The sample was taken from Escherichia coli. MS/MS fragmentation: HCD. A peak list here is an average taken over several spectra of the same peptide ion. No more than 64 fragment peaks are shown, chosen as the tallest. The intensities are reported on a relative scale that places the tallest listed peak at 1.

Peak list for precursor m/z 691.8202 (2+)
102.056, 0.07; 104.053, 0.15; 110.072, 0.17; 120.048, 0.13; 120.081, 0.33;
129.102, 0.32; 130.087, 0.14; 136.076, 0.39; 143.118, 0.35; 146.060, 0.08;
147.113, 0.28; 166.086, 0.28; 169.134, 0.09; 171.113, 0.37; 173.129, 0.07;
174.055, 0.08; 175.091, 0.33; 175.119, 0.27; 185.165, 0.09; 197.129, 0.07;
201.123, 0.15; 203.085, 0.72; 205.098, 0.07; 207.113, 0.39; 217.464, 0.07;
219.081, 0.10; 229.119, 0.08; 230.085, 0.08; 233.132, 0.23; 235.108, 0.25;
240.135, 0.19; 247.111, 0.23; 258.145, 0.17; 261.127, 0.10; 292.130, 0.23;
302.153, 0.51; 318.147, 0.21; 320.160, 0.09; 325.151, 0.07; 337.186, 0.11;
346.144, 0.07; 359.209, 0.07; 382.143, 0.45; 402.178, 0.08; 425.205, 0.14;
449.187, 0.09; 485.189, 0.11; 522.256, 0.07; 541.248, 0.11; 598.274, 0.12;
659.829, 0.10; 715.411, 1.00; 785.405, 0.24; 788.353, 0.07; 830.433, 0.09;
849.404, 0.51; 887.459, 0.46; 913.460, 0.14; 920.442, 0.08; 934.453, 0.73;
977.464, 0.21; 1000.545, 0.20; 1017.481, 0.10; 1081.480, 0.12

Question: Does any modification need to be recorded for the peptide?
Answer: Yes. Modification(s): oxidation on M4 and oxidation to kynurenine on W10.

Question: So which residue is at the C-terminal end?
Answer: Residue: lysine (K).

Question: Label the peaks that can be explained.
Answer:
* 102.056 = E immonium
* 104.053 = M immonium
* 129.102 = y1-H2O
* 130.087 = y1-NH3
* 147.113 = y1
* 175.091 = a2
* 203.085 = b2
* 302.153 = b3
* 318.147 = internal AVM[Oxidation]
* 320.160 = y2-NH3
* 337.186 = y2
* 449.187 = b4
* 485.189 = internal PEEE
* 541.248 = y8(2+)
* 598.274 = internal PEEEL
* 659.829 = parent-CH4SO(2+)
* 788.353 = internal PEEELW[Trp->Kynurenin]
* 934.453 = y7
* 1017.481 = y8-CH4SO
* 1081.480 = y8

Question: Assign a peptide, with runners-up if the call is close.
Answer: MAVM[Oxidation]PEEELW[Trp->Kynurenin]K
Confidence in the match: very strong, 99%

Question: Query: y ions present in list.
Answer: y1, y2, y7 and y8.

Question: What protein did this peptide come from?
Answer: Magnesium-transporting ATPase, P-type 1 (mgtA, P0ABB8), residues 45 to 55.